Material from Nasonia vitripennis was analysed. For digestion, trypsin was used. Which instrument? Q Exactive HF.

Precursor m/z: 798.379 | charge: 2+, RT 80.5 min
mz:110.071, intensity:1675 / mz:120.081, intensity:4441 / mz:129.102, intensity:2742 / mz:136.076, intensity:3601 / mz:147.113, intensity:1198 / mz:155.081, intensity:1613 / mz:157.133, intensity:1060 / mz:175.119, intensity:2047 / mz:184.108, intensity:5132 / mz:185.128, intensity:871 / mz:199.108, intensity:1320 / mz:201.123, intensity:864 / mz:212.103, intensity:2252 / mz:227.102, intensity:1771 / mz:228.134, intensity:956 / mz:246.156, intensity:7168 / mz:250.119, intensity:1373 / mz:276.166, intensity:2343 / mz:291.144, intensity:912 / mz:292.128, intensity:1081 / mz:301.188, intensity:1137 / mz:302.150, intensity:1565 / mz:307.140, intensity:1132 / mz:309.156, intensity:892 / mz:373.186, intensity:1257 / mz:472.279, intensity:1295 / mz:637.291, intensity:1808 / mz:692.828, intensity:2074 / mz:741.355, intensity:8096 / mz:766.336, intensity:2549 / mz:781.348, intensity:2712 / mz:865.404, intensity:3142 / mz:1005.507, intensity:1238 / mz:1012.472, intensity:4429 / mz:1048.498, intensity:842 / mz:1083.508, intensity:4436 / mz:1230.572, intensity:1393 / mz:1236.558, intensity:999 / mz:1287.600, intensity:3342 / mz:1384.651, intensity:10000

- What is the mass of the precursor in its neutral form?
  1594.743 Da, where the mass equals 2 times (m/z − 1.00728).

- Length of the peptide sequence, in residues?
  14 residues in total.

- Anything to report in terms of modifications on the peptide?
  Nope.

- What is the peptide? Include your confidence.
  1. NPPGFAFVEFEDAR	confident, 99%

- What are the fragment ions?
  Imm-F = 120.081, internal PG = 155.081, y1 = 175.119, a2 = 184.108, b2 = 212.103, y2 = 246.156, b3-H2O = 291.144, b3-NH3 = 292.128, internal PGF = 302.150, b3 = 309.156, internal PGFA = 373.186, y5 = 637.291, y12^2 = 692.828, y13^2 = 741.355, y6 = 766.336, y7 = 865.404, y8 = 1012.472, y9 = 1083.508, y10 = 1230.572, y11 = 1287.600, y12 = 1384.651

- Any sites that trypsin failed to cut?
  Zero.